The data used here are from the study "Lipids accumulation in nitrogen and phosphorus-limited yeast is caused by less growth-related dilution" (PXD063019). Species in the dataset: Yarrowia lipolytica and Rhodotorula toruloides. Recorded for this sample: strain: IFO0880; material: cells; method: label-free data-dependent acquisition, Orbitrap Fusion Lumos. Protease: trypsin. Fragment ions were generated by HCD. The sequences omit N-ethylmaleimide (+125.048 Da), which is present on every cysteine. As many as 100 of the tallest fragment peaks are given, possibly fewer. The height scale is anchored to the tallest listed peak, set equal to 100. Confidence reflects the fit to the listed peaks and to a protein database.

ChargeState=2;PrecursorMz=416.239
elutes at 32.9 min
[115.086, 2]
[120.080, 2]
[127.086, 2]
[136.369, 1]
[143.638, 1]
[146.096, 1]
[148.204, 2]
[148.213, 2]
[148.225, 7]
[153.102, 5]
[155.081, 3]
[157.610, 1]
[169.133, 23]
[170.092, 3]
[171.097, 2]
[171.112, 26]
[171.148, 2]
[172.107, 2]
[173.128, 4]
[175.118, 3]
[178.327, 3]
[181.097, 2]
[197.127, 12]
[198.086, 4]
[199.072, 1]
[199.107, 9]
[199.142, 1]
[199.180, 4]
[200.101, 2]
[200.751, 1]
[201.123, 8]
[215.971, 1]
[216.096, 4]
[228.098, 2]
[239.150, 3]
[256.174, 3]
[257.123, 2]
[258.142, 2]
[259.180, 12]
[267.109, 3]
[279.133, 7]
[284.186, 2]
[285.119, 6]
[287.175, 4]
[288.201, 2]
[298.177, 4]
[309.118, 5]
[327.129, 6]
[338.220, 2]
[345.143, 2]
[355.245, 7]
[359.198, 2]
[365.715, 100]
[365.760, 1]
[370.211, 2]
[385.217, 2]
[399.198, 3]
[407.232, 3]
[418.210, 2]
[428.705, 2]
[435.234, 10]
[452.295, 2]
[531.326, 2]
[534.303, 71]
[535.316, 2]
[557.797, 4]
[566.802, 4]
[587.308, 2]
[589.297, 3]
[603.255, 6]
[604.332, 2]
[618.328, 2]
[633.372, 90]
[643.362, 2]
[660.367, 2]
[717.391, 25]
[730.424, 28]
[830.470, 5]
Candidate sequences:
  TPVVRPY	almost certain, 98%
PTMs: none; Formula: C39H62N10O10; Theoretical neutral mass: 830.4650 Da; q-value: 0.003
Fragment matches:
279.133	y2
435.234	y3
534.303	y4
633.372	y5
730.424	y6
365.715	y6(2+)
199.107	b2
298.177	b3
418.210	y3-NH3
181.097	b2-H2O
171.112	a2
407.232	precursor-H2O(2+)
169.133	internal-PV-CO
171.148	internal-VV-CO
197.127	internal-PV
199.142	internal-VV
256.174	internal-VR
355.245	internal-VVR
452.295	internal-PVVR